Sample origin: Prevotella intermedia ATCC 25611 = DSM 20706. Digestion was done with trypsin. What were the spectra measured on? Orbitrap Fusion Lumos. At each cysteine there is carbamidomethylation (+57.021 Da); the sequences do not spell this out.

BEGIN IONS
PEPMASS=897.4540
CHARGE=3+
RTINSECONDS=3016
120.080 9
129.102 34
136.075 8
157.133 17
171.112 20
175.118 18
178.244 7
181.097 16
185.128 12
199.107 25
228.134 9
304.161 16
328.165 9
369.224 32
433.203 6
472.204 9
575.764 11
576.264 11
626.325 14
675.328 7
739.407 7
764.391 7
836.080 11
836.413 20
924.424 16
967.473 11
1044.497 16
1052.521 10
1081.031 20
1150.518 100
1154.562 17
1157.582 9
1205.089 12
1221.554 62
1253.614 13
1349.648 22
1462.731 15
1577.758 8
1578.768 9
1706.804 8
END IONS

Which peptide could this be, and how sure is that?
IAPTFGGINLEDIKAPECFAIEER
Match confidence: confident, 99%

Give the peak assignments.
1150.518 = y9; 1221.554 = y10; 199.107 = internal PT; 1349.648 = y11; 836.413 = y22+++ M+1; 171.112 = internal GI; 1081.031 = y19++; 175.118 = y1; 157.133 = a2; 1154.562 = y20++; 924.424 = y7; 181.097 = internal PT-H2O; 304.161 = y2; 1462.731 = y12; 626.325 = b7-H2O; 1253.614 = y22++; 1205.089 = y21++; 185.128 = b2; 576.264 = y9++ M+1; 836.080 = y22+++; 967.473 = y16++; 575.764 = y9++; 1052.521 = y18++; 120.080 = imm(F); 472.204 = internal NLED; 1578.768 = y13 M+1; 228.134 = internal IN; 1706.804 = y14; 1577.758 = y13; 764.391 = y6; 675.328 = y11++; 739.407 = b8-H2O; 433.203 = y3